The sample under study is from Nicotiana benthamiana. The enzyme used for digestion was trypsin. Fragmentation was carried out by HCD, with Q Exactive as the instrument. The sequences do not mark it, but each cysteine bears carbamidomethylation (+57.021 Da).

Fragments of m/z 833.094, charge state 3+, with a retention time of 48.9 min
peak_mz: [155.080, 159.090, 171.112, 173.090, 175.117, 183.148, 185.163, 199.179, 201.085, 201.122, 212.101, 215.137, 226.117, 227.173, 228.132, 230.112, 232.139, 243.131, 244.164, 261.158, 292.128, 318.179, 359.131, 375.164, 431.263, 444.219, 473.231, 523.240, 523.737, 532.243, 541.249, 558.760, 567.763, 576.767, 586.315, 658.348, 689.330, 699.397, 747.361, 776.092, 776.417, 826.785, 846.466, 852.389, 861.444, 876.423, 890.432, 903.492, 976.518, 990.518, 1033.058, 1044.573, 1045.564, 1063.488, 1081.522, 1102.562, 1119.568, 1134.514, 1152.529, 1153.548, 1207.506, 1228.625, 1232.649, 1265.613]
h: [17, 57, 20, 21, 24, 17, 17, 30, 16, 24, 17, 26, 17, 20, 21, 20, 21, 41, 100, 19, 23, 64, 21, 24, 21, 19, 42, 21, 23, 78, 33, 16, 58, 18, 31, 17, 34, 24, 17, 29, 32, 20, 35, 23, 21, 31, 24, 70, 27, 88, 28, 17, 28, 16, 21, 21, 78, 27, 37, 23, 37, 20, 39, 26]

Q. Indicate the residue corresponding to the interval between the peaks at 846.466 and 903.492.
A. gap=57.026; residue=glycine (G); residue mass=57.021

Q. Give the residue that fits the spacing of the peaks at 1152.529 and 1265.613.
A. The gap is 113.084, which matches leucine or isoleucine (L/I), residue mass 113.084.

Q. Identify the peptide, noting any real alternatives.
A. QTAQLM[Oxidation]YQTALLESGFLLNDPK
Posterior probability: 99%

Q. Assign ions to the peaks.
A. 212.101 [b2-H2O+] | 230.112 [b2+] | 244.164 [y2+] | 292.128 [SGF internal] | 318.179 [GFL internal] | 431.263 [GFLL internal] | 473.231 [y4+] | 586.315 [y5+] | 689.330 [b6+] | 699.397 [y6+] | 846.466 [y7+] | 852.389 [b7+] | 903.492 [y8+] | 990.518 [y9+] | 1063.488 [b9-H2O+] | 1119.568 [y10+] | 1134.514 [b10-H2O+] | 1152.529 [b10+] | 1232.649 [y11+] | 1265.613 [b11+]

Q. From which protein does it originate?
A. Endoplasmin homolog (LOC104238753, A0A1U7XKW4, Nicotiana sylvestris), residues 738 to 759 (other genes whose proteins hold it: 4).